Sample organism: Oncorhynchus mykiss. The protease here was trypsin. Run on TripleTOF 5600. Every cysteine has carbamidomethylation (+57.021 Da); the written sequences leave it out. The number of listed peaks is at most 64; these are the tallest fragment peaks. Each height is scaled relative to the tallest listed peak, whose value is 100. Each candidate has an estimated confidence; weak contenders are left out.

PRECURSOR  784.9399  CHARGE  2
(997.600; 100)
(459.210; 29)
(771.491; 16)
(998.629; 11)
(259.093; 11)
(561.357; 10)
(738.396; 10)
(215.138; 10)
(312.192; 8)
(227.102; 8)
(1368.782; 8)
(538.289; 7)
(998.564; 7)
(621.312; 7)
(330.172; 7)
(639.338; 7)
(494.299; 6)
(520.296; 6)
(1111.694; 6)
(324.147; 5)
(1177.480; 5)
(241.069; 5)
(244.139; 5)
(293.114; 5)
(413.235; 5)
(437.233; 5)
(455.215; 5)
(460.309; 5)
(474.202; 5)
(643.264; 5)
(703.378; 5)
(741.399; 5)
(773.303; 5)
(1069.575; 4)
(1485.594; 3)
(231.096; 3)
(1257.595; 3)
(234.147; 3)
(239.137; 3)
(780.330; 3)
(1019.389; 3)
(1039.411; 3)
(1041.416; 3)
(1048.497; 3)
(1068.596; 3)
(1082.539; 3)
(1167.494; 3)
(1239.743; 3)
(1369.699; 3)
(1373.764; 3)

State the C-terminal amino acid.
K, that is, lysine.

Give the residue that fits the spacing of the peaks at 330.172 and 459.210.
Difference 129.038, in line with glutamate (E) (residue mass 129.043).

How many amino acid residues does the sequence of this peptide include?
14 residues.

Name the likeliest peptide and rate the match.
TVEEIPEPITTVIK 99%

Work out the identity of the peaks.
y4: 460.309
y5: 561.357
y7: 771.491
y9: 997.600
y11: 1239.743
y12: 1368.782
b3: 330.172
b4: 459.210
internal IT: 215.138
internal PE: 227.102
internal EE: 259.093
internal PIT: 312.192
internal PEPIT: 538.289
internal PEPITT: 639.338

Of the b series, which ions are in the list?
b3 and b4.

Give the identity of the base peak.
m/z 997.600 is due to y9, that is, the last 9 residues (PEPITTVIK), charge 1+.

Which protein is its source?
Beta-carotene 15, 15-dioxygenase 2, like (A0A8K9XGG9), residues 41 to 54; number of other genes with the same peptide: 7.

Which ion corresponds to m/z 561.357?
The peak at m/z 561.357 belongs to y5, i.e. the last 5 residues (TTVIK), charge 1+.